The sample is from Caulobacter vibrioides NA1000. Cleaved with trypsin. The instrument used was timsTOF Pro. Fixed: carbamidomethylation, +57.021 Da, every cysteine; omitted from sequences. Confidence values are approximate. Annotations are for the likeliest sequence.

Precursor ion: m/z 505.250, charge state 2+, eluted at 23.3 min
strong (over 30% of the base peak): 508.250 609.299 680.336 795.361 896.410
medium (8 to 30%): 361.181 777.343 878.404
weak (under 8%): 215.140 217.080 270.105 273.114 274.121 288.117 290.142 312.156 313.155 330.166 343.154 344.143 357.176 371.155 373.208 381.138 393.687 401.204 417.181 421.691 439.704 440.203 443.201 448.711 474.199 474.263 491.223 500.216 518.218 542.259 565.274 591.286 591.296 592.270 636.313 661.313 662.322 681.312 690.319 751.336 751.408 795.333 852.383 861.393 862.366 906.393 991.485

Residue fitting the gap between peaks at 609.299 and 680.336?
The spacing of 71.037 matches alanine (A), whose residue mass is 71.037.

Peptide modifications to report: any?
Nope.

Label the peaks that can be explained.
290.14,y2 +DR
361.18,y3 +A
508.25,y4 +F
609.30,y5 +T
680.34,y6 +A
795.36,y7 +D
896.41,y8 +T
448.71,y8++
215.14,b2 +LT
330.17,b3 +D
401.20,b4 +A
491.22,y4-NH3
591.29,y5-H2O
592.27,y5-NH3
662.32,y6-H2O
777.34,y7-H2O
878.40,y8-H2O
439.70,y8-H2O++
312.16,b3-H2O
373.21,a4
217.08,internal-TD
288.12,internal-TDA
440.20,y8-H2O++ isotope

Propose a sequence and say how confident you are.
* LTDATFADR (high, 99%)

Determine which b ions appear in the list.
b2, b3 and b4.

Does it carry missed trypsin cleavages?
No, none.

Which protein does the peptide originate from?
Acetylornithine aminotransferase 1 (argD1, Q9AAL3), residues 80 to 88.

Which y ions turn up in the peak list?
y2, y3, y4, y5, y6, y7 and y8.